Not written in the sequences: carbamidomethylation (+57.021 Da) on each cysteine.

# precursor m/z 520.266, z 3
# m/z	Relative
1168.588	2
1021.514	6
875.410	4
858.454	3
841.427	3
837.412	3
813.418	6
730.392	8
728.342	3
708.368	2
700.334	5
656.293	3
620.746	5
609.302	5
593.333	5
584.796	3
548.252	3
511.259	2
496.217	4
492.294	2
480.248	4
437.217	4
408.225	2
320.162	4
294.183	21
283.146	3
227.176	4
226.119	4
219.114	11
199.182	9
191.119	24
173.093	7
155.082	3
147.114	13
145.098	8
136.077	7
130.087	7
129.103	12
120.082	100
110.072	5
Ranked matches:
- FATAFYQHLADFK | confident
Mods: none
Molecular formula: C76H103N17O19
Share of listed intensity explained: 80%
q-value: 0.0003
Source protein: Antithrombin-III (SERPINC1, A0A9L0S3J2)
Observed mass: 1557.776 Da
Residues whose order the peaks leave open: F1-A2, A10-D11
Labelled peaks: 147.11 (y1), 294.18 (y2), 480.25 (y4), 593.33 (y5), 730.39 (y6), 858.45 (y7), 1021.51 (y8), 511.26 (y8^2), 1168.59 (y9), 584.80 (y9^2), 219.11 (b2), 320.16 (b3), 129.10 (y1-H2O), 130.09 (y1-NH3), 841.43 (y7-NH3), 191.12 (a2), 145.10 (int(AT-CO)), 155.08 (int(AT-H2O)), 173.09 (int(AT)), 437.22 (int(HLAD)), 110.07 (immonium H), 120.08 (immonium F), 136.08 (immonium Y)
Likely co-fragmented peptide: HGSDVIIETDFGLR (3+), giving 492.29 (y4), 496.22 (b5), 609.30 (b6), 708.37 (y6), 837.41 (y7)

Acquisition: Sample from Equus caballus. Sample details: material: airway mucus from bronchoalveolar lavage fluid; extract: Alcian Blue precipitated mucus pellet, FASP tryptic digest. Protease: trypsin. MS2 spectra: HCD, acquired on Q Exactive HF.